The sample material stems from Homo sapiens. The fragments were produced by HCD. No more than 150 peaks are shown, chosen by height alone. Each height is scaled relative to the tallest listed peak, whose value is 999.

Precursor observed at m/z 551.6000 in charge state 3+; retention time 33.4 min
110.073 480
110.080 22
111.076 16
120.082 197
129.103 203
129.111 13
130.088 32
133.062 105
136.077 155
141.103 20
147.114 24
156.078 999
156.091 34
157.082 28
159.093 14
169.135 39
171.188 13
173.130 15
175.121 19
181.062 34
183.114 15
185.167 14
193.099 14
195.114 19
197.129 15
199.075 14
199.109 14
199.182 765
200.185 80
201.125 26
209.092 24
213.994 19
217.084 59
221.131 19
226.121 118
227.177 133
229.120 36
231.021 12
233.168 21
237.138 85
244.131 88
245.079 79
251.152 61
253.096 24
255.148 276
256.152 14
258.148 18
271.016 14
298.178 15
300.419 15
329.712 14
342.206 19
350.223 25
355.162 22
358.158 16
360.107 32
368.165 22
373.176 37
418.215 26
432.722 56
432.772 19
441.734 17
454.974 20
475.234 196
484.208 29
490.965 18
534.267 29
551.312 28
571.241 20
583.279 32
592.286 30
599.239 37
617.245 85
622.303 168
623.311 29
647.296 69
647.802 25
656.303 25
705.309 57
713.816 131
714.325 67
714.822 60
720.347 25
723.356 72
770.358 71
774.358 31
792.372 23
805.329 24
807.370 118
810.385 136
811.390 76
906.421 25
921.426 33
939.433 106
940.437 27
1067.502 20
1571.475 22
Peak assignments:
- 156.078: y1
- 255.148: y2
- 418.215: y3
- 475.234: y4
- 622.303: y5
- 723.356: y6
- 810.385: y7
- 939.433: y8
- 534.267: y9²⁺
- 656.303: y11²⁺
- 713.816: y12²⁺
- 770.358: y13²⁺
- 227.177: b2
- 342.206: b3
- 237.138: y2-H2O
- 792.372: y7-H2O
- 921.426: y8-H2O
- 647.296: y11-H2O²⁺
- 705.309: y12-NH3²⁺
- 199.182: a2
- 199.075: internal ES-H2O
- 201.125: internal LD-CO
- 217.084: internal ES
- 229.120: internal LD
- 244.131: internal DK
- 245.079: internal DE
- 258.148: internal KE
- 355.162: internal EDK-H2O
- 360.107: internal DED
- 368.165: internal FGY
- 373.176: internal EDK
- 110.073: imm H
- 120.082: imm F
- 136.077: imm Y
- 111.076: imm H 13C
- 157.082: y1 13C
- 200.185: a2 13C
- 256.152: y2 13C
- 623.311: y5 13C
- 647.802: y11-H2O²⁺ 13C
- 811.390: y7 13C
- 940.437: y8 13C
Possible peptides:
* ILDEDKESTFGYVH - 90%
Mods: none
Elemental formula: C74H109N17O26
Calculated monoisotopic mass: 1651.7730 Da
Mass error: +3.1 ppm
Matched intensity: 73%
Cleavages seen: 12 of 13
Observed mass: 1651.778 Da
Order not shown by the fragments: E4-D5